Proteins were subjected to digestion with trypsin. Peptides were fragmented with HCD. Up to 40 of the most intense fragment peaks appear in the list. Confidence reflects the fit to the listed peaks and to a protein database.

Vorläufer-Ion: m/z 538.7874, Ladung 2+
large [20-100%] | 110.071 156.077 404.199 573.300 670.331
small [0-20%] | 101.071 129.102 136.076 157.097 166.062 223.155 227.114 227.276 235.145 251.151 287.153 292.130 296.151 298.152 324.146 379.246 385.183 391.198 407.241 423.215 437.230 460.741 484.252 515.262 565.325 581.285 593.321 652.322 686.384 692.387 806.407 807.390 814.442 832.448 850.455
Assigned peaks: 156.077 -> y1 +H, 227.114 -> y2 +A, 298.152 -> y3 +A, 385.183 -> y4 +S, 484.252 -> y5 +V, 670.331 -> y6 +W, 807.390 -> y7 +H, 404.199 -> y7++, 460.741 -> y8++ +I, 157.097 -> b2 +GV, 407.241 -> b4 +IH, 593.321 -> b5 +W, 692.387 -> b6 +V, 850.455 -> b8 +SA, 652.322 -> y6-H2O, 832.448 -> b8-H2O, 129.102 -> a2, 379.246 -> a4, 565.325 -> a5, 223.155 -> int(IH-CO), 251.151 -> int(IH), 296.151 -> int(HW-CO), 324.146 -> int(HW), 423.215 -> int(HWV), 437.230 -> int(IHW), 110.071 -> Imm-H
Proposed sequence: GVIHWVSAAH
Certainty: 99%
Mods: none | Formula: C50H73N15O12 | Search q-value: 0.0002 | Specificity: one end was not made by the enzyme | Order not shown by the fragments: G1-V2